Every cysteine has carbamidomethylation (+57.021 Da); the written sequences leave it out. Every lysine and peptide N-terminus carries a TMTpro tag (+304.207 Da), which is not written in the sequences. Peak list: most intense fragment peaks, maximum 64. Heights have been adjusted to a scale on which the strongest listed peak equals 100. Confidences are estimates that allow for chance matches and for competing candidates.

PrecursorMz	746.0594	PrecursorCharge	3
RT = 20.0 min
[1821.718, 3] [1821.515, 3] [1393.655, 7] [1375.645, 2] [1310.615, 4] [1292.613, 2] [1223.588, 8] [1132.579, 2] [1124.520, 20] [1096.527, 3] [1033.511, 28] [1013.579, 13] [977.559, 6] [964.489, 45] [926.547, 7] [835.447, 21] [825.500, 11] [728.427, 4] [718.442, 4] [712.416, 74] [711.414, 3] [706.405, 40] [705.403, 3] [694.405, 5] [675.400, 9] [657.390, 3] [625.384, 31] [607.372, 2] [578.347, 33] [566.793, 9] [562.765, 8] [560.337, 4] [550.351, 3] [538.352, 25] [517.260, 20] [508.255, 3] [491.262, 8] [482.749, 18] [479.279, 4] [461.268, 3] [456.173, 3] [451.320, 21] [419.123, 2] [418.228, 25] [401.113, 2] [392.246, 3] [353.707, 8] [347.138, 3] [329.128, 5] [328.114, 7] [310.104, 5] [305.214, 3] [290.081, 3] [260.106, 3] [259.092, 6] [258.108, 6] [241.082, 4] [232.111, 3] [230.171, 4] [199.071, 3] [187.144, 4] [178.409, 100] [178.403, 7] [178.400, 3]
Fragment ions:
451.320	y1
538.352	y2
625.384	y3
712.416	y4
825.500	y5
926.547	y6
1013.579	y7
392.246	b1
479.279	b2
578.347	b3
706.405	b4
835.447	b5
964.489	b6
1124.520	b7
1223.588	b8
1310.615	b9
607.372	y3-H2O
694.405	y4-H2O
461.268	b2-H2O
560.337	b3-H2O
1292.613	b9-H2O
1393.655	b10-H2O
550.351	a3
1096.527	a7
232.111	int. CV-CO
241.082	int. EE-H2O
258.108	int. QE
259.092	int. EE
260.106	int. CV
290.081	int. EC
329.128	int. CVS-H2O
347.138	int. CVS
401.113	int. EEC-H2O
419.123	int. EEC
305.214	cleaved tag
Possible peptides:
1. SSVQEECVSTISSSK (confidence 0.99)
PTMs: only the fixed ones | Molecular formula: C80[13C]14H160N20[15N]4O35S | Theoretical neutral mass: 2235.1550 Da | Precursor error: +0.6 ppm | Cleavages seen: 14 of 14 | Order taken from the database: none

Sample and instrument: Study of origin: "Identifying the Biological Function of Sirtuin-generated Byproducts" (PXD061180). Sample: Homo sapiens. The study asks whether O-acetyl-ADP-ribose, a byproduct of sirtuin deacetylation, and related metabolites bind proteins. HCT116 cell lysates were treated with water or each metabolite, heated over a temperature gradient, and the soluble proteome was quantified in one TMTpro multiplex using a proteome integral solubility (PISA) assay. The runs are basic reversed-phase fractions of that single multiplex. Conditions of this sample: strain: HCT116; material: cell lysate; extract: soluble fraction after 48-58 °C heat gradient; multiplexed treatments: water control, O-acetyl-ADP-ribose, ADP-ribose, nicotinamide, NAD, AMP (1 mM each). The proteins underwent trypsin digestion. Spectra from Orbitrap Fusion Lumos, fragmentation method HCD.